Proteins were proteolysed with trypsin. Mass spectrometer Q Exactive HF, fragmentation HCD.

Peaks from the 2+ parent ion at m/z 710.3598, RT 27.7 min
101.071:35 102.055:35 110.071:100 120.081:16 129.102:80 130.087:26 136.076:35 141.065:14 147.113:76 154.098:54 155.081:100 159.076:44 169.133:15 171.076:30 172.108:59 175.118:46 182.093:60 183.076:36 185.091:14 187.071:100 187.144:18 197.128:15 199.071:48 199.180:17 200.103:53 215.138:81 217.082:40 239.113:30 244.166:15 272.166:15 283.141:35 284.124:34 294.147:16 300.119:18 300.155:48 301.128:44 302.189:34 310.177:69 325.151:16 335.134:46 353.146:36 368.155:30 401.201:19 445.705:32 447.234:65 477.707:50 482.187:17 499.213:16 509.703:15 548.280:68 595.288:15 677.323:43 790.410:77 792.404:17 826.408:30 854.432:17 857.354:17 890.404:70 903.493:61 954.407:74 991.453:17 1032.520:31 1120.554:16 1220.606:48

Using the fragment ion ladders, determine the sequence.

Precursor m/z = 710.3598, charge = 2+, neutral mass = 1418.705 Da.

y ladder (C-terminus first), start = water + proton (19.018):
y1 147.113: +128.095 = K
y2 310.177: +163.064 = Y
y3 447.234: +137.057 = H
y4 548.280: +101.046 = T
y5 677.323: +129.043 = E
y6 790.410: +113.087 = L/I
y7 903.493: +113.083 = L/I
y8 1032.520: +129.027 = E
y10 1220.606: +188.086 = a gap that fits S + T (order open)
Whole peptide (MH+) minus the last y ion: 199.11 = a gap that fits A + Q (order open)

Reading, N- to C-terminus: (199.11 Da)(188.086 Da)ELLETHYK (unresolved stretches are given as masses). L stands for leucine or isoleucine, which have the same mass.

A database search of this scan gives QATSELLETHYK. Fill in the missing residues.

199.11 Da is QA, whose residues add up to 199.096.
188.086 Da is TS, whose residues add up to 188.080.
The peptide's calculated mass is 1418.704 Da.

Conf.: 99%
Fragment annotation: a1 (101.071); Imm-E (102.055); Imm-H (110.071); y1-H2O (129.102); y1-NH3 (130.087); Imm-Y (136.076); y1 (147.113); a2 (172.108); b2-H2O (182.093); b2-NH3 (183.076); int SE-H2O (199.071); b2 (200.103); int SE (217.082); int TH (239.113); b3-H2O (283.141); b3-NH3 (284.124); int HY (301.128); y2 (310.177); int ETH (368.155); y3 (447.234); b5-H2O (499.213); y4 (548.280); y5 (677.323); y6 (790.410); b8-H2O (854.432); y7 (903.493); y8 (1032.520); y10 (1220.606)